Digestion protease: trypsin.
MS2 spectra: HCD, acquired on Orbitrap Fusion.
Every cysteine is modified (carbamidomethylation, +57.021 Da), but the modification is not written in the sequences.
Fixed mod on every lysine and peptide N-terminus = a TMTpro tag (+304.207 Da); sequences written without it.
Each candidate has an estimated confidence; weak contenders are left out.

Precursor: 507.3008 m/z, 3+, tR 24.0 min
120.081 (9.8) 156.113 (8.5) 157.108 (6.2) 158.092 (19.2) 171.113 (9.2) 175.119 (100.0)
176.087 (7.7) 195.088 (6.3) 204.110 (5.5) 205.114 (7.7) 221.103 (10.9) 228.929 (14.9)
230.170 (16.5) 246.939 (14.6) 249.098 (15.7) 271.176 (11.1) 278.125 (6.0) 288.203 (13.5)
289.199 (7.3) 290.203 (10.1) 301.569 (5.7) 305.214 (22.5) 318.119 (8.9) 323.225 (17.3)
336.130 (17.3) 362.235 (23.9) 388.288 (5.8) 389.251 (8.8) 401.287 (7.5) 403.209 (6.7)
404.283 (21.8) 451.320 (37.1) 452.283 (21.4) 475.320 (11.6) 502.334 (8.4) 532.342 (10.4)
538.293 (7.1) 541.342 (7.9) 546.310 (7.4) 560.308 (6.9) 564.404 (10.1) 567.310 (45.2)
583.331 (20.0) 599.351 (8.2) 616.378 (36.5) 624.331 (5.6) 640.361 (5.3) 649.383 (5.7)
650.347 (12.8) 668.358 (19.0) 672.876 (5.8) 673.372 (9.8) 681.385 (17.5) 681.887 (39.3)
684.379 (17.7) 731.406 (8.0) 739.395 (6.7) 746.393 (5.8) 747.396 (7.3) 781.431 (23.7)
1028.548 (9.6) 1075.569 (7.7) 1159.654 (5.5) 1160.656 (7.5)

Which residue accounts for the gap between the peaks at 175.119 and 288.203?
They sit 113.084 apart, and that matches leucine or isoleucine (L/I) (residue mass 113.084).

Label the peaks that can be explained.
y_1 +R = 175.119, y_2 +I = 288.203, y_3 +L = 401.287, y_4 +T = 502.334, y_5 +N = 616.378, y_6 +D = 731.406, b_1 +G = 362.235, b_2 +L = 475.320, b_3 +G = 532.342, b_8++ = 560.308, y_1-H2O = 157.108, y_1-NH3 = 158.092, y_2-NH3 = 271.176, y_5-NH3 = 599.351, y_9-NH3 = 1028.548, whole tag = 305.214

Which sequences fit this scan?
1. GLGTRDNTLIR | 99%

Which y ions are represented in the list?
y1, y2, y3, y4, y5 and y6.